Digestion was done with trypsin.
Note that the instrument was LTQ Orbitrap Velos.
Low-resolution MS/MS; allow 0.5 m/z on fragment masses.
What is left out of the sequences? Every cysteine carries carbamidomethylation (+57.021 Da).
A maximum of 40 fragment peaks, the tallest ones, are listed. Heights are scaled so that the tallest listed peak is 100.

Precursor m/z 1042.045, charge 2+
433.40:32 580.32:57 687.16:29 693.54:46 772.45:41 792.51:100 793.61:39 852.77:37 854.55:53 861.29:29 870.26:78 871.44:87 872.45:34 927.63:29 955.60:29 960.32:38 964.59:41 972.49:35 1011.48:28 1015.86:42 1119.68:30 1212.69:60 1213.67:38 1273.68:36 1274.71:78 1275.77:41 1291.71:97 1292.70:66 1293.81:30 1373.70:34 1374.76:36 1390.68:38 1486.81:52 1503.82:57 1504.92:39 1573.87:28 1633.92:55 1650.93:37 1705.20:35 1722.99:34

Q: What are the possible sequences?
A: QTDRGTLVTFGDVLFATNK [firm, 99%]

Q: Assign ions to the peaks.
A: 433.40: y4; 580.32: y5; 687.16: b13-H2O^2; 693.54: y6; 772.45: b7; 792.51: y7; 793.61: y7 13C; 854.55: b8-NH3; 861.29: y16-H2O^2 or b16^2; 870.26: y16^2; 871.44: b8; 872.45: b8 13C; 927.63: y17^2; 955.60: b9-NH3; 964.59: y9; 972.49: b9; 1119.68: b10; 1212.69: y11; 1213.67: y11 13C; 1273.68: b12-H2O; 1291.71: b12; 1292.70: b12 13C; 1390.68: b13; 1486.81: b14-NH3; 1503.82: b14; 1504.92: b14 13C; 1650.93: b15

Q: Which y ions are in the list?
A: y4, y5, y6, y7, y9, y11, y16 and y17.

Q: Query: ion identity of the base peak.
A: For m/z 792.51, the assignment is y7: the last 7 residues (VLFATNK), charge 1+.